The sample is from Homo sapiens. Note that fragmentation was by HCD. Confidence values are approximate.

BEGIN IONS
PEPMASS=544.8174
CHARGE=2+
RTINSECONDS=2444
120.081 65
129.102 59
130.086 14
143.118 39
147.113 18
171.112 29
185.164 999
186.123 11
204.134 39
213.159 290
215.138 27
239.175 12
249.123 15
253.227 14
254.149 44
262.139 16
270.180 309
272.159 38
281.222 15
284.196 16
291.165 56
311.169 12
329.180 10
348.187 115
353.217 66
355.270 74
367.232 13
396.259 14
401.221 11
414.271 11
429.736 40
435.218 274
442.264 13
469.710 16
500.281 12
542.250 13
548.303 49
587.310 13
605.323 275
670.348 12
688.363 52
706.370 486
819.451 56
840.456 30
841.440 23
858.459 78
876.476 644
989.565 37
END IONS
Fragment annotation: y1 +K = 147.113, y2 +G = 204.134, y3 +S = 291.165, y4 +G = 348.187, y5 +S = 435.218, y6 +I = 548.303, y7 +G = 605.323, y8 +T = 706.370, y9 +L = 819.451, y10 +G = 876.476, y11 +I = 989.565, b2 +VI = 213.159, b3 +G = 270.180, y1-H2O = 129.102, y1-NH3 = 130.086, y2-H2O = 186.123, y7-H2O = 587.310, y8-H2O = 688.363, y9-H2O(2+) = 401.221, y10-H2O = 858.459, y10-H2O(2+) = 429.736, a2 = 185.164, internal-IG-CO = 143.118, internal-IG = 171.112, internal-LT = 215.138, internal-GLT-H2O = 254.149, internal-GLT = 272.159, internal-IGL = 284.196, internal-GLTG = 329.180
Proposed sequence: VIGLTGISGSGK, probability 99%
Formula: C47H85N13O16
Error: -3.2 ppm
Explained intensity: 90%
Bonds covered: 11 of 11
Protein: Bifunctional coenzyme A synthase (COASY, Q13057)
Protein positions: 360-371
Observed mass: 1087.620 Da
Stretches of unproven order: none